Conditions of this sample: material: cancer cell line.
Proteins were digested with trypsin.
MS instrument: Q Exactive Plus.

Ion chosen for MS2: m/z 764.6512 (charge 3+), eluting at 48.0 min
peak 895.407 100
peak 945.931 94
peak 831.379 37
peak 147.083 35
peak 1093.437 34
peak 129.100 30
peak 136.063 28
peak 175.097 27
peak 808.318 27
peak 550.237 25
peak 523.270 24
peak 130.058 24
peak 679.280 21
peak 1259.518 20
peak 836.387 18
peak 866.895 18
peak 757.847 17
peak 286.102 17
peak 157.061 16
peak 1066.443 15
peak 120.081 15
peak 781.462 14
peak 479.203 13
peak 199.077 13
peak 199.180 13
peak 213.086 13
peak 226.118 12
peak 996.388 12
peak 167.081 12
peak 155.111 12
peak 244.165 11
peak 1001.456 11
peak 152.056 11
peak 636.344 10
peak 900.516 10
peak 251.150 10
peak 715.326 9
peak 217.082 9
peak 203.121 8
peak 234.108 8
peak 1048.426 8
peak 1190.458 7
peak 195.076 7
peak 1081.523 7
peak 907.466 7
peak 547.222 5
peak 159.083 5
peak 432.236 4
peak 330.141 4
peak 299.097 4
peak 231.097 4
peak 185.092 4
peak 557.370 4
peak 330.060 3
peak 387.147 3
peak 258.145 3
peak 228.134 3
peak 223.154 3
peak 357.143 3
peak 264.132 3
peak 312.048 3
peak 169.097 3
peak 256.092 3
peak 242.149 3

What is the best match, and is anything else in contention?
SSETGAFRVPS[+79.9663]PGMEEAGC[+57.0215]SR
Reliability: 99%

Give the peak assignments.
120.08 F immonium | 157.06 b2-H2O | 217.08 internal SE | 231.10 y4-H2O^2+ | 286.10 b3-H2O | 387.15 b4-H2O | 432.24 internal GAFR | 479.20 y4 | 547.22 y10^2+ | 550.24 y5 | 679.28 y6 | 757.85 y14-H3PO4^2+ | 808.32 y7 | 831.38 y15-H3PO4^2+ | 836.39 b8 | 866.90 y16-H3PO4^2+ | 895.41 y17-H3PO4^2+ | 945.93 y18-H3PO4^2+ | 996.39 y9 | 1093.44 y10 | 1259.52 y12-H3PO4

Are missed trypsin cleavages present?
The missed-cleavage count is 1, with no cut after R8.

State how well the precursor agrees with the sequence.
Using the theoretical m/z of 764.6522, one obtains an error of -1.3 ppm.

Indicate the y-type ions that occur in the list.
y4, y5, y6, y7, y9 and y10.

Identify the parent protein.
BRCA1-A complex subunit RAP80 (UIMC1, Q96RL1), residues 643 to 663.